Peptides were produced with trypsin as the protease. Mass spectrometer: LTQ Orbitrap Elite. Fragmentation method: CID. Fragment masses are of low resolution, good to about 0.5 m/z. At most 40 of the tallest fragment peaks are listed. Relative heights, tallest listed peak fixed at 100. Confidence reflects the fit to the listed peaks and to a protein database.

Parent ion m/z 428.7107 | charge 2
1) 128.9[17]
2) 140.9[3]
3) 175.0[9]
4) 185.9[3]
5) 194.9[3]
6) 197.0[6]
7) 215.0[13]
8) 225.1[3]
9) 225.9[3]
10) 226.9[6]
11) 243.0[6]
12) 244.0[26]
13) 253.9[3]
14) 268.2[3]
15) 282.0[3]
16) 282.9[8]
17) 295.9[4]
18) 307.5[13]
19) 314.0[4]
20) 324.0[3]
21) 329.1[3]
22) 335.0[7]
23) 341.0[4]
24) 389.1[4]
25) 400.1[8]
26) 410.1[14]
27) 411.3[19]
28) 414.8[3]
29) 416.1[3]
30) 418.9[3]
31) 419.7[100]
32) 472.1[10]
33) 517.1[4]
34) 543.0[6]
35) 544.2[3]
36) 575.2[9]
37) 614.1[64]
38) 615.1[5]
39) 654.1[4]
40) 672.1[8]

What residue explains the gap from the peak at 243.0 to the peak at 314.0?
Measured gap 71.0 versus residue mass 71.0: a match to alanine (A).

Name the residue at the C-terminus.
Arginine (R)

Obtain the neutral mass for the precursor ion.
That works out to 855.407 Da: (m/z − 1.00728) × 2.

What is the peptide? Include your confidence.
ELAAHC(cam)R (strong, 95%)

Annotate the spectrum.
  419.7 parent-H2O²⁺
  614.1 y5
  215.0 a2
  307.5 y5²⁺
  472.1 y3
  175.0 y1
  335.0 y2
  243.0 b2
  543.0 y4
  615.1 y5+i
  295.9 b3-H2O
  314.0 b3
  654.1 a6
  225.1 b2-H2O
  544.2 y4+i